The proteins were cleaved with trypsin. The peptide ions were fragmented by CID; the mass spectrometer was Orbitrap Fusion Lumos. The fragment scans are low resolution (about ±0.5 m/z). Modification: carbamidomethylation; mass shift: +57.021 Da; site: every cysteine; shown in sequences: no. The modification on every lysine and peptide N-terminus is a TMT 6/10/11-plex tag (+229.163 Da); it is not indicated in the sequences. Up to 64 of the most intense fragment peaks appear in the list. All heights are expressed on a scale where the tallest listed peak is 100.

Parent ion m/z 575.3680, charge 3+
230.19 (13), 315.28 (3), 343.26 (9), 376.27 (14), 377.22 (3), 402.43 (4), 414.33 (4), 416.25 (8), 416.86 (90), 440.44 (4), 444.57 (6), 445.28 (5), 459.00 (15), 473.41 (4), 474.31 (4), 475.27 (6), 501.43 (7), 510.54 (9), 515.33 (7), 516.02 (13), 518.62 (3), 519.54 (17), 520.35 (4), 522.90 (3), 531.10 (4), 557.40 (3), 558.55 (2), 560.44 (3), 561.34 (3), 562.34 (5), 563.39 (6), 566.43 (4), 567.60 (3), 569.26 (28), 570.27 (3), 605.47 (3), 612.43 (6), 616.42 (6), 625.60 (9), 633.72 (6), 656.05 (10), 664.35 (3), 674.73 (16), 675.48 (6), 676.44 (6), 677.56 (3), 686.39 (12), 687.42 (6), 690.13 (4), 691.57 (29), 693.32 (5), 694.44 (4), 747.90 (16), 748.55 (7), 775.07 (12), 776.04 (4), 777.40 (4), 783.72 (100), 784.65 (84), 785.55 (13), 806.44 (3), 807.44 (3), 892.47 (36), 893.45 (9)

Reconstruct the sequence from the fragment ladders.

For the precursor at m/z 575.3680 in charge state 3+, the neutral mass is 1723.082 Da.

Take a proton (1.007) as the start and read the b series from the N-terminus:
b1 343.26: +342.25 = L/I with the terminal +229.16
b2 414.33: +71.07 = A
b3 501.43: +87.10 = S
b4 664.35: +162.92 = Y
b5 777.40: +113.05 = L/I
b6 892.47: +115.07 = D
Gap between the last b ion and the whole peptide (MH+, less water): 813.61 = a gap of unknown composition

So far the sequence reads LASYLD[gap 813.61], with masses in place of the unread parts. Leu and Ile weigh the same, so both are written L.

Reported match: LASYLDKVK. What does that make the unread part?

- K[+229.1629]VK[+229.1629]: calculated 813.584, observed 813.61
Total: 1723.085 Da calculated, 1723.082 Da from the precursor.

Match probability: 0.99
Ion assignments: 315.28 is a(1), 343.26 is b(1), 376.27 is y(1), 377.22 is y(1) M+1, 414.33 is b(2), 416.86 is y(3)(2+), 473.41 is a(3), 474.31 is y(4)(2+), 475.27 is y(2), 501.43 is b(3), 612.43 is y(6)(2+), 625.60 is b(7)(2+), 656.05 is y(7)(2+), 664.35 is b(4), 674.73 is b(8)(2+), 691.57 is y(8)(2+), 777.40 is b(5), 892.47 is b(6), 893.45 is b(6) M+1